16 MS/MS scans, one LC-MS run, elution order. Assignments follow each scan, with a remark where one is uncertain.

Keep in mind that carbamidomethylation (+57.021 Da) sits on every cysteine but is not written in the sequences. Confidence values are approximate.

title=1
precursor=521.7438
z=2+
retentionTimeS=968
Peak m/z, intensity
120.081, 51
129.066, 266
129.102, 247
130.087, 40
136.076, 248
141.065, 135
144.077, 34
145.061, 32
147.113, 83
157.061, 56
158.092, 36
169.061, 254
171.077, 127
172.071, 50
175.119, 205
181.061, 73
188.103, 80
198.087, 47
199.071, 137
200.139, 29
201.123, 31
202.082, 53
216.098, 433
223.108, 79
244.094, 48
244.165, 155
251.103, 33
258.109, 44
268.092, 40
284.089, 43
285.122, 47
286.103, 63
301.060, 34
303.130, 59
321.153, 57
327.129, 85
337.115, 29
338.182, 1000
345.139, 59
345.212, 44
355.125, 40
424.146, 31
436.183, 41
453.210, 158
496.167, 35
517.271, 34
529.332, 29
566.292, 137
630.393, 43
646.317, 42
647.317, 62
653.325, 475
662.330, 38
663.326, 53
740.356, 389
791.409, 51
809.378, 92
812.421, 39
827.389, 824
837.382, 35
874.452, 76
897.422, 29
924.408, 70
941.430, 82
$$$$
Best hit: TNSSSLDYR
Probability: 99%
Modifications: none
Chemical formula: C42H67N13O18
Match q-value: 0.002
Observed mass: 1041.473 Da
Annotation: immonium Y 136.076; y1-NH3 158.092; y1 175.119; a2 188.103; b2-H2O 198.087; b2-NH3 199.071; SL internal 201.123; NS internal 202.082; b2 216.098; b3-H2O 285.122; b3-NH3 286.103; b3 303.130; y2-NH3 321.153; y2 338.182; y3-NH3 436.183; y3 453.210; y4 566.292; y5 653.325; y6 740.356; y7-H2O 809.378; y7 827.389; y8-NH3 924.408; y8 941.430

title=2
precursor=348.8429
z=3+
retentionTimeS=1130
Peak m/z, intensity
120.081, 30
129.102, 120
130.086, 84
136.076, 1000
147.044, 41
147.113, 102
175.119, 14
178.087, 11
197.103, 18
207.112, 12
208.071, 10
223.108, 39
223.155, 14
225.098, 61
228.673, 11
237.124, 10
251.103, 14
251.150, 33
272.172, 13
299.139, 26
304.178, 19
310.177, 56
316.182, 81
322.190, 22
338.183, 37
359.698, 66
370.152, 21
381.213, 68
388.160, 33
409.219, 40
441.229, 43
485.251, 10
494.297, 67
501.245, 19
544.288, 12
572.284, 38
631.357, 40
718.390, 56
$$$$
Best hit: YYSHLAYK
Probability: 99%
Modifications: none
Chemical formula: C51H69N11O13
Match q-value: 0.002
Observed mass: 1043.507 Da
Annotation: y1-H2O 129.102; y1-NH3 130.086; immonium Y 136.076; y1 147.113; SH-CO internal 197.103; YS-CO internal 223.108; HL-CO internal 223.155; SH internal 225.098; YS internal 251.103; HL internal 251.150; a2 299.139; y2 310.177; y5++ 316.182; HLA internal 322.190; SHL internal 338.183; y6++ 359.698; YSH-H2O internal 370.152; y3 381.213; YSH internal 388.160; SHLA internal 409.219; y7++ 441.229; HLAY internal 485.251; y4 494.297; YSHL internal 501.245; y5 631.357; y6 718.390

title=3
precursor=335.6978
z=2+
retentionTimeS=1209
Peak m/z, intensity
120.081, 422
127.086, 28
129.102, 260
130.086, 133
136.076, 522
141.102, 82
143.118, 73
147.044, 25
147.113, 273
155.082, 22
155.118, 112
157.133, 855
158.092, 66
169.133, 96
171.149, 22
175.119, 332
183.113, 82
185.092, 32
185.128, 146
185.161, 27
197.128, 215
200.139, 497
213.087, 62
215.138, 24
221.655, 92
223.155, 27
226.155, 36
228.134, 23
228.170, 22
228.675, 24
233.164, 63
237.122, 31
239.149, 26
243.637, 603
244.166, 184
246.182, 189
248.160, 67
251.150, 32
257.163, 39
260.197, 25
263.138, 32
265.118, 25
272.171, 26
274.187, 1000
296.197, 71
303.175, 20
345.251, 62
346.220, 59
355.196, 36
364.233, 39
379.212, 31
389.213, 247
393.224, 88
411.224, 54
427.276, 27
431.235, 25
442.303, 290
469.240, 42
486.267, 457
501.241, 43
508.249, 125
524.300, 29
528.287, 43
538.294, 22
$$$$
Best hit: no peptide assigned
Observed mass: 669.381 Da

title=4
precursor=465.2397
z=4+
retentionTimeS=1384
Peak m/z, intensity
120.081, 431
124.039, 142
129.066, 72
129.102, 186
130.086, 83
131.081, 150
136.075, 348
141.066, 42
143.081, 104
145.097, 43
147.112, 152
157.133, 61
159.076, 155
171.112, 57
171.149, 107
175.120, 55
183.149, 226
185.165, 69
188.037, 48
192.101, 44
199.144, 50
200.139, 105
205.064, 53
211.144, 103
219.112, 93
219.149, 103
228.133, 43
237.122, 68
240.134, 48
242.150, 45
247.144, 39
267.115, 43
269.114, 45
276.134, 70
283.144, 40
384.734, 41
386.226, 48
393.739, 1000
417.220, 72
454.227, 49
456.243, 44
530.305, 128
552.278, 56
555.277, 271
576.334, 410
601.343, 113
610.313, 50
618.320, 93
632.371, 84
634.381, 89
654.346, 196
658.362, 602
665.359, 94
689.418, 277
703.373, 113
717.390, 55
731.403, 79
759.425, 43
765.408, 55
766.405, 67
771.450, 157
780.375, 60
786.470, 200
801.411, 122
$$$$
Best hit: GM[Oxidation]VVVHPGAITPHDHFK
Probability: 90%
Modifications: oxidation on M2
Chemical formula: C84H128N24O22S
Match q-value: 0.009
Observed mass: 1856.930 Da
Annotation: immonium F 120.081; y1-H2O 129.102; y1-NH3 130.086; b2-CH4SO 141.066; y1 147.112; b2 205.064; b3-CH4SO 240.134; a3 276.134; y11++ 610.313; y6 780.375

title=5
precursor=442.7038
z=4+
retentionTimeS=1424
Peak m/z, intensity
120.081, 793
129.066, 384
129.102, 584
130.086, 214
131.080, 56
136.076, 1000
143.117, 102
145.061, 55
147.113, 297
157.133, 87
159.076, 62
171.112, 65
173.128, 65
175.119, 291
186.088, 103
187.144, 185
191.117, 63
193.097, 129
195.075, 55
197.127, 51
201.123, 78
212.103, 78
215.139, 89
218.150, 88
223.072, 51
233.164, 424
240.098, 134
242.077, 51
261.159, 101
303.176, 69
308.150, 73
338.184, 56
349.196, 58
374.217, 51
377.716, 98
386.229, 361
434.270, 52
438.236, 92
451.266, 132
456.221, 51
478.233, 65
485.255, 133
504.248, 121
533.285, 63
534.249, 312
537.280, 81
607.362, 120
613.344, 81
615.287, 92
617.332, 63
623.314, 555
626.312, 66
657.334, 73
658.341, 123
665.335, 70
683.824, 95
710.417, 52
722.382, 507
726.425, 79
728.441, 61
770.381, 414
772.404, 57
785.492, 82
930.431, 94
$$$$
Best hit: EQGSDAIHDTVHEMAK
Probability: 99%
Modifications: none
Chemical formula: C72H114N22O28S
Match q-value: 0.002
Observed mass: 1766.786 Da
Annotation: y1-H2O 129.102; y1-NH3 130.086; y1 147.113; y2-NH3 201.123; y2 218.150; b2-H2O 240.098; y5++ 308.150; y12+++ 456.221; y4 478.233; y9++ 534.249; y5 615.287; y11++ 626.312; y12++ 683.824; y8 930.431

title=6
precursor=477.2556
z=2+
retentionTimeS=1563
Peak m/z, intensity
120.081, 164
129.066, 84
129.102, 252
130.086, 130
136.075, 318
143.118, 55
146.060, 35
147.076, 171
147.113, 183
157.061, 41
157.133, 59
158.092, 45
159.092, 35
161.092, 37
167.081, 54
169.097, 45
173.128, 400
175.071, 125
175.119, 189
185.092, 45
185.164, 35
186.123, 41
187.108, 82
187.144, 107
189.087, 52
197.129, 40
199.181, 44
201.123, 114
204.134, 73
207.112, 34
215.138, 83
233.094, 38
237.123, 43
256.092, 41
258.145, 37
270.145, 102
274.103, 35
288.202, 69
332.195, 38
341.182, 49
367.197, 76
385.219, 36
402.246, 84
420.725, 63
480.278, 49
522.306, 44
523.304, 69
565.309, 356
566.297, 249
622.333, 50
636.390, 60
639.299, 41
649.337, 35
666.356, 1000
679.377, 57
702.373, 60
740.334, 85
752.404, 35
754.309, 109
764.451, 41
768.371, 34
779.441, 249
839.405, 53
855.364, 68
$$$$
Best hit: SSITYNLR
Probability: 98%
Modifications: none
Chemical formula: C41H68N12O14
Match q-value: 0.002
Observed mass: 952.497 Da
Annotation: immonium Y 136.075; a2 147.076; b2-H2O 157.061; y1-NH3 158.092; SI-CO internal 173.128; b2 175.071; y1 175.119; IT-CO internal 187.144; IT-H2O internal 197.129; SI internal 201.123; IT internal 215.138; b3-H2O 270.145; y2 288.202; y3-NH3 385.219; y3 402.246; y4 565.309; y5 666.356; y6 779.441

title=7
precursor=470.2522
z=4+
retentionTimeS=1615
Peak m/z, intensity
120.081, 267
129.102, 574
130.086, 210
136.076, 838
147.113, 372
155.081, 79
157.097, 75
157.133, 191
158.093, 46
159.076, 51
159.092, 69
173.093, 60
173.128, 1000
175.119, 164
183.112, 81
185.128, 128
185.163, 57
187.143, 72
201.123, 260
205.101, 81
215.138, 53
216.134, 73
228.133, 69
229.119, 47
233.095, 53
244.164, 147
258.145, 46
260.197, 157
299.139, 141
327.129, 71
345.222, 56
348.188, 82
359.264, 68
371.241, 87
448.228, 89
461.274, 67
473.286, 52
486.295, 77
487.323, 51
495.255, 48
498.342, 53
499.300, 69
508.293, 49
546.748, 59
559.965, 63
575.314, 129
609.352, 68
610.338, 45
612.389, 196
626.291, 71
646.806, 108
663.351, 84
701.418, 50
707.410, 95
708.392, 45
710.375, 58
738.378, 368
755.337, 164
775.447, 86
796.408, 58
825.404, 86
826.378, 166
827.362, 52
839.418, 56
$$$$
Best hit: SLSKEEM[Oxidation]KEVDVQVLK
Probability: 90%
Modifications: oxidation on M7
Chemical formula: C80H140N20O29S
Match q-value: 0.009
Observed mass: 1876.980 Da
Annotation: y1-H2O 129.102; y1-NH3 130.086; y1 147.113; a2 173.128; b2-H2O 183.112; b2 201.123; y4++ 244.164; y2 260.197; y3 359.264; y4 487.323; y14+++ 559.965; b11++ 646.806; y6 701.418

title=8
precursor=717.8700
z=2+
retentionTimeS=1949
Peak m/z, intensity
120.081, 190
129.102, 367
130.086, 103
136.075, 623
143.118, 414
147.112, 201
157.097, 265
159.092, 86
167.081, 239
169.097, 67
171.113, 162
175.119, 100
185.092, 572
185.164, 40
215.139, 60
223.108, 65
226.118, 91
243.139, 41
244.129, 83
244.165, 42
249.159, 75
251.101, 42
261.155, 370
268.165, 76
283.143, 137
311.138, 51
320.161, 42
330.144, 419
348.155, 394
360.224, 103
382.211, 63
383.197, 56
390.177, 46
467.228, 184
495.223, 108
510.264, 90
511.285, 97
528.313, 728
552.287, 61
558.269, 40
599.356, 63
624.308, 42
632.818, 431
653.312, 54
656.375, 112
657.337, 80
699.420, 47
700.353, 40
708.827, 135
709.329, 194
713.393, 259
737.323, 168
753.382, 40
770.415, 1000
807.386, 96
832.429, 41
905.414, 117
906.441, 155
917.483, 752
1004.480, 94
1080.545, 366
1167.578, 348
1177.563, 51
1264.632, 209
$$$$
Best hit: none found
Observed mass: 1433.725 Da

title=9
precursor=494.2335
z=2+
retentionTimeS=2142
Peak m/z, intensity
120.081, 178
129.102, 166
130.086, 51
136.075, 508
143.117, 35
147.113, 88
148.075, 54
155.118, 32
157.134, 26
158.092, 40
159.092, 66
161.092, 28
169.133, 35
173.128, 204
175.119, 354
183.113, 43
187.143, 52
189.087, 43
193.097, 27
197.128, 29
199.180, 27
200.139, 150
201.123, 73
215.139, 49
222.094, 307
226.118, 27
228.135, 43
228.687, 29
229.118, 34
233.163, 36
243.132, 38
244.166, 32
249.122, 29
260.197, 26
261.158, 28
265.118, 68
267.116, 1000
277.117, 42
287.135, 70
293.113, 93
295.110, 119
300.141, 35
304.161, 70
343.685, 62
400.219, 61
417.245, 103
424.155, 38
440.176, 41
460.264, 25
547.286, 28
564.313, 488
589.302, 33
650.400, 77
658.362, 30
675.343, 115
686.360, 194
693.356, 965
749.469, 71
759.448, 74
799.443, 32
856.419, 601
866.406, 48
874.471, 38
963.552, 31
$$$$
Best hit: none found
Observed mass: 986.452 Da

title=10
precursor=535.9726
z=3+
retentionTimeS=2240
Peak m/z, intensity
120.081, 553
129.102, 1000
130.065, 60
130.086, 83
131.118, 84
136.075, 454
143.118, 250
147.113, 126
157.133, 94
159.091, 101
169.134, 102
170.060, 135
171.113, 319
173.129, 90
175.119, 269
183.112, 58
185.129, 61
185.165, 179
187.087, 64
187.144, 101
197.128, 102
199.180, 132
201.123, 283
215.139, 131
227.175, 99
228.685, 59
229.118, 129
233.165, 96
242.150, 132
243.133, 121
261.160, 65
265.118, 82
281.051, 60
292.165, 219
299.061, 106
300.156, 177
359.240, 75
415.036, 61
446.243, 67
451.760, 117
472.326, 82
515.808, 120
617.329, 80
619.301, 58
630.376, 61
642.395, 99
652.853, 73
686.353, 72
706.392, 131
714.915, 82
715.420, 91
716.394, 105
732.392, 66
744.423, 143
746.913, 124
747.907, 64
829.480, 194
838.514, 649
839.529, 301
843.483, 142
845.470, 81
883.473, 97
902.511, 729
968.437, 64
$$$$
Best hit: LGLEYKPVSM[Oxidation]LALR
Probability: 99%
Modifications: oxidation on M10
Chemical formula: C73H124N18O20S
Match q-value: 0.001
Observed mass: 1604.896 Da
Annotation: immonium Y 136.075; a2 143.118; b2 171.113; y1 175.119; GLE internal 300.156; y3 359.240; y8++ 451.760; y4 472.326; y9++ 515.808; y6-CH4SO 642.395; y11-H2O++ 652.853; y6 706.392; y13-CH4SO++ 714.915; y13-CH4SO++ isotope 715.420; b13++ 716.394; y13++ 746.913; y8-CH4SO 838.514; y8 902.511

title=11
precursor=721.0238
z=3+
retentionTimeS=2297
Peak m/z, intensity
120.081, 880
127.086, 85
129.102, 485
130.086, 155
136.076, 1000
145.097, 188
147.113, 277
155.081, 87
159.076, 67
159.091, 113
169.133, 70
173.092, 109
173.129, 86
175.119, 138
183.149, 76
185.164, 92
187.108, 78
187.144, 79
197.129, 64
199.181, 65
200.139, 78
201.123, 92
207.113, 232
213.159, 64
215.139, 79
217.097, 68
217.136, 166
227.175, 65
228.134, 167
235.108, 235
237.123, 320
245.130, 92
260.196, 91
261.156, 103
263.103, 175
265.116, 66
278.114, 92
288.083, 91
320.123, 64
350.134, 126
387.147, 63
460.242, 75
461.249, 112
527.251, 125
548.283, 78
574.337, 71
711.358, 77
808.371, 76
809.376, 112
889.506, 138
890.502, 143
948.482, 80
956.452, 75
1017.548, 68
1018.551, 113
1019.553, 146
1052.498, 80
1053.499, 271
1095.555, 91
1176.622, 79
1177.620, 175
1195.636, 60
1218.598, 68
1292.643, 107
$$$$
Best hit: YADVLLMHSELNGTADGLNK
Probability: 85%
Alternatives: none of these, 15%
Modifications: none
Chemical formula: C93H149N25O32S
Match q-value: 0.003
Observed mass: 2160.050 Da
Annotation: y1-H2O 129.102; y1-NH3 130.086; immonium Y 136.076; y1 147.113; a2 207.113; b2-H2O 217.097; b2 235.108; y2 261.156; b3 350.134; y12 1218.598

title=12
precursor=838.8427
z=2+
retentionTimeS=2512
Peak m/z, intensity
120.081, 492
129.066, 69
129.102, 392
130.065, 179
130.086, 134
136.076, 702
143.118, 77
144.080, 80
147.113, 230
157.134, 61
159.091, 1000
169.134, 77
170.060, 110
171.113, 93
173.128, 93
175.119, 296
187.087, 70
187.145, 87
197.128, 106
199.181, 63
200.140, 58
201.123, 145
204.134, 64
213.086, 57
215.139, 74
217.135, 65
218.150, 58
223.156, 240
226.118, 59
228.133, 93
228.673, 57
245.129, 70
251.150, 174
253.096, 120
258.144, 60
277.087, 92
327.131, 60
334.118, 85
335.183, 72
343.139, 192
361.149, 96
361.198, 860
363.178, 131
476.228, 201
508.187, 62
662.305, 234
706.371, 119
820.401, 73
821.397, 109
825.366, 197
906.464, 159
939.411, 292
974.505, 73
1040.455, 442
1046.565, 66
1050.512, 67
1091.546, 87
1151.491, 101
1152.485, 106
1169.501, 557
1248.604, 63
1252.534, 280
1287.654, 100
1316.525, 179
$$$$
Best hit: SSWM[Oxidation]ETNYWDWR
Probability: 99%
Modifications: oxidation on M4
Chemical formula: C76H97N19O23S
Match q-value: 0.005
Observed mass: 1675.671 Da
Annotation: immonium Y 136.076; immonium W 159.091; y1 175.119; M[Oxidation]E internal 277.087; b3-H2O 343.139; b3 361.149; y2 361.198; y3 476.228; b4 508.187; y4 662.305; y5 825.366; y6 939.411; y7 1040.455; y8-H2O 1151.491; y8-NH3 1152.485; y8 1169.501; y9-CH4SO 1252.534; y9 1316.525

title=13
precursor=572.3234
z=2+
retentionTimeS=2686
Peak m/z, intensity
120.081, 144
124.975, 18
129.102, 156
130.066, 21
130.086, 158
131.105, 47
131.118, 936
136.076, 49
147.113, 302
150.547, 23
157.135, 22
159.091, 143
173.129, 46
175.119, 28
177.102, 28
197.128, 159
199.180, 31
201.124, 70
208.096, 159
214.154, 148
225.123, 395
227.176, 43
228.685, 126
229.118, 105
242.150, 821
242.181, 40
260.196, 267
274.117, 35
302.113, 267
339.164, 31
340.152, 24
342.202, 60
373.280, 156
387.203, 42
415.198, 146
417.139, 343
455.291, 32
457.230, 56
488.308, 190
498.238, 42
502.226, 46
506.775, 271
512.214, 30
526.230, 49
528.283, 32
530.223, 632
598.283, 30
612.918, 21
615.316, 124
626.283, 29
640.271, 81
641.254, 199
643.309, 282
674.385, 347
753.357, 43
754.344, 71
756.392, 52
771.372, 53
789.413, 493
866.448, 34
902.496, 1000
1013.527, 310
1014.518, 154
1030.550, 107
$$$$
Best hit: LQLDWDIIK
Probability: 99%
Modifications: none
Chemical formula: C54H86N12O15
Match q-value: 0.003
Observed mass: 1142.632 Da
Annotation: y1-H2O 129.102; y1-NH3 130.086; y1 147.113; immonium W 159.091; II-CO internal 199.180; LD-CO internal 201.124; a2 214.154; b2-NH3 225.123; II internal 227.176; LD internal 229.118; b2 242.150; y2 260.196; DW-CO internal 274.117; DW internal 302.113; DII internal 342.202; y3 373.280; LDW internal 415.198; DWD internal 417.139; y4 488.308; y8-H2O++ 506.775; WDII internal 528.283; LDWD internal 530.223; y5 674.385; b6-H2O 753.357; b6-NH3 754.344; b6 771.372; y6 789.413; y7 902.496; y8-NH3 1013.527; y8 1030.550

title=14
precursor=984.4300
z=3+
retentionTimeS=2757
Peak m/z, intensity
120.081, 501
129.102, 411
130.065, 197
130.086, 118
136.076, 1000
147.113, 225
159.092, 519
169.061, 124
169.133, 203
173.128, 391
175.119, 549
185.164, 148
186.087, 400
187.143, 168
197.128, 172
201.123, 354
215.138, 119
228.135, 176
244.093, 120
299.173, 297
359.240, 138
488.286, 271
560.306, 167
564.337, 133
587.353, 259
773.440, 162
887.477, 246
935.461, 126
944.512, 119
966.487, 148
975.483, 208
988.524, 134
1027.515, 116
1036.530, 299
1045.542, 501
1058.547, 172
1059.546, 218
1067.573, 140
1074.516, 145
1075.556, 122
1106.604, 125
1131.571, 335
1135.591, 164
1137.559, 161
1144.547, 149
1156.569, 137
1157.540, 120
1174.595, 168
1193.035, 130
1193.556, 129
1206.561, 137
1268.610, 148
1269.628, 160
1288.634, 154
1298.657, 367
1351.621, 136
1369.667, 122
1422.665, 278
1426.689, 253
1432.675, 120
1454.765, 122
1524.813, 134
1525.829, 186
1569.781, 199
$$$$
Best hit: SIMGEDLYNSYMDGSNEGTNWVEAIR
Probability: 90%
Modifications: none
Chemical formula: C125H187N33O46S2
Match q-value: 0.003
Observed mass: 2950.268 Da
Annotation: immonium Y 136.076; immonium W 159.092; a2 173.128; y1 175.119; b2 201.123; y3 359.240; y4 488.286; y5 587.353; y6 773.440; y7 887.477; y8 988.524; y9-H2O 1027.515; y9 1045.542; y10-H2O 1156.569; y10-NH3 1157.540; y10 1174.595; y11 1288.634; y13 1432.675

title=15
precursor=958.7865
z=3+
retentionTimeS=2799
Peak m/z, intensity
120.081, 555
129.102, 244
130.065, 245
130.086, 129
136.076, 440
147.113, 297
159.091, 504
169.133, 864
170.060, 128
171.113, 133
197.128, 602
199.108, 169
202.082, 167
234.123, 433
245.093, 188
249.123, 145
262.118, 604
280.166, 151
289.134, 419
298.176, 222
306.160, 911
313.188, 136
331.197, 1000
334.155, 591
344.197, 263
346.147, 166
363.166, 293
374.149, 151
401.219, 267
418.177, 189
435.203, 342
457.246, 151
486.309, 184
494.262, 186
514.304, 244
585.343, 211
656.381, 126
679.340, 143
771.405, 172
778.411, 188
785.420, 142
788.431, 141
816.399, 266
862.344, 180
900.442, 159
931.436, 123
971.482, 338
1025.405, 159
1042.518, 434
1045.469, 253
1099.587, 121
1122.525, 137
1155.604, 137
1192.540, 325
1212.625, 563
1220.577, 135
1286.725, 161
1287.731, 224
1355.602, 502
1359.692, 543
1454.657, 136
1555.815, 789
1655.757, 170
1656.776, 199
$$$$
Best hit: unassigned
Observed mass: 2873.338 Da

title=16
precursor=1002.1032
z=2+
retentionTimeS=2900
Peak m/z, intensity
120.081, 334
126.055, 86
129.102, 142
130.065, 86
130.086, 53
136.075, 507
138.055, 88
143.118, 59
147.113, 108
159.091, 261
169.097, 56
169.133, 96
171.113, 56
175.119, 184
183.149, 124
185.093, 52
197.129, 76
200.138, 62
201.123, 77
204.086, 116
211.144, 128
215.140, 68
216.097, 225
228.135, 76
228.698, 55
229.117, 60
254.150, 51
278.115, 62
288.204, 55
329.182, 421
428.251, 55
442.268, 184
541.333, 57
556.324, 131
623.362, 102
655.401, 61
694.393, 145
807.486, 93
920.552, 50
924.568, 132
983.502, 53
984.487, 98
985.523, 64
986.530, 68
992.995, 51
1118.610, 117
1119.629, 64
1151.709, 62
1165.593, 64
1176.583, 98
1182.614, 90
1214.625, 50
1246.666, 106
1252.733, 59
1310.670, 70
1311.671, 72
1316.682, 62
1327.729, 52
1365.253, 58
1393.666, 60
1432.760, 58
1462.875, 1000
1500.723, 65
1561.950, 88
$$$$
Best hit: no confident match
Observed mass: 2002.192 Da

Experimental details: Protein digestion was performed with trypsin. Recorded with HCD fragmentation (instrument: Q Exactive HF).